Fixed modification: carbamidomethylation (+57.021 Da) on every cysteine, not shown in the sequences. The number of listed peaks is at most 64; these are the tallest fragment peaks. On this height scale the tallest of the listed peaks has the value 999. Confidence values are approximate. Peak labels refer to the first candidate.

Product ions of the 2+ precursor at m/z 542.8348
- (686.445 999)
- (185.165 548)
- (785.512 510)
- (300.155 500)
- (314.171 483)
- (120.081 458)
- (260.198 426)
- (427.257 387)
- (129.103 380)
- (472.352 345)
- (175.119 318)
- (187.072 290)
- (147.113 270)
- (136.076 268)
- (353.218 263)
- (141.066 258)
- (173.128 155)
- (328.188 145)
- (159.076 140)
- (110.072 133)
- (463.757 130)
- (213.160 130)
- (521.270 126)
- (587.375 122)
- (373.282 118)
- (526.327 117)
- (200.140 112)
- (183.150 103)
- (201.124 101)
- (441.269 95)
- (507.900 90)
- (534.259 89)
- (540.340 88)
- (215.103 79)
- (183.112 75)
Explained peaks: 147.113 -> y1 +K | 260.198 -> y2 +I | 373.282 -> y3 +L | 472.352 -> y4 +V | 587.375 -> y5 +D | 686.445 -> y6 +V | 785.512 -> y7 +V | 187.072 -> b2 +AD | 300.155 -> b3 +L | 129.103 -> y1-H2O | 159.076 -> a2 | 185.165 -> internal LV-CO | 213.160 -> internal LV | 215.103 -> internal VD | 314.171 -> internal VVD | 328.188 -> internal DLV | 427.257 -> internal DLVV | 441.269 -> internal DVLI
First choice: ADLVVDVLIK
Conf.: very high
Lower-ranked matches: n/a
Chemical formula: C50H89N11O15
Calculated mass: 1083.6540 Da
Cleavages seen: 8 of 9
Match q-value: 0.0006
Observed mass: 1083.655 Da

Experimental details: Proteins were cut into peptides with trypsin. Instrument of acquisition: Q Exactive.